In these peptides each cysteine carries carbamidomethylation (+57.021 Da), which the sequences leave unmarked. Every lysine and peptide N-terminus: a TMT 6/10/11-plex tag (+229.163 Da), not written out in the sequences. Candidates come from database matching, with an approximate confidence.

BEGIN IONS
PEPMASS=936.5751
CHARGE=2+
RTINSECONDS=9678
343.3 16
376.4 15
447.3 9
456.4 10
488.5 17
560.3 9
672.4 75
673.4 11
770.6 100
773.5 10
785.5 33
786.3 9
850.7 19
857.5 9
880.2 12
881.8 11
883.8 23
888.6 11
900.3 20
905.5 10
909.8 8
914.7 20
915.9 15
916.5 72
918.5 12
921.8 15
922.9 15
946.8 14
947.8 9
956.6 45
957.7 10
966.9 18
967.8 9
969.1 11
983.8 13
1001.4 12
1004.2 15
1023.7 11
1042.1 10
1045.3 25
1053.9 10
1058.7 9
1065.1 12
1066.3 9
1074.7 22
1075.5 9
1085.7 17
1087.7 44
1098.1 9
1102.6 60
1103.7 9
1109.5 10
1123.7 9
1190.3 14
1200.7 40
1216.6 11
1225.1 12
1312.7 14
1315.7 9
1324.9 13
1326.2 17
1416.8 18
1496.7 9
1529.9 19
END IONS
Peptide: ILTDIMWPIIAK 99%
PTMs: only the fixed ones | Chemical formula: C84[13C]8H152N16[15N]2O20S | Calculated mass: 1871.1360 Da | Matched intensity: 53% | Cleavages seen: 10 of 11 | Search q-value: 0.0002 | Protein: Bifunctional coenzyme A synthase (COASY, Q13057) | Position in protein: 439-450
Assignments: b1 343.3, y1 376.4, y2 447.3, b2 456.4, y3 560.3, b4 672.4, y5 770.6, b5 785.5, b6 916.5, y6 956.6, y6 M+1 957.7, a7 1074.7, y7 1087.7, b7 1102.6, b7 M+1 1103.7, y8 1200.7, b9 1312.7, y9 1315.7, y10 1416.8, y11 1529.9

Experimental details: This one is from Homo sapiens. The proteins underwent trypsin digestion. Mass spectrometer: Orbitrap Fusion Lumos. Fragmentation method: CID. Fragment m/z values are accurate only to about 0.5.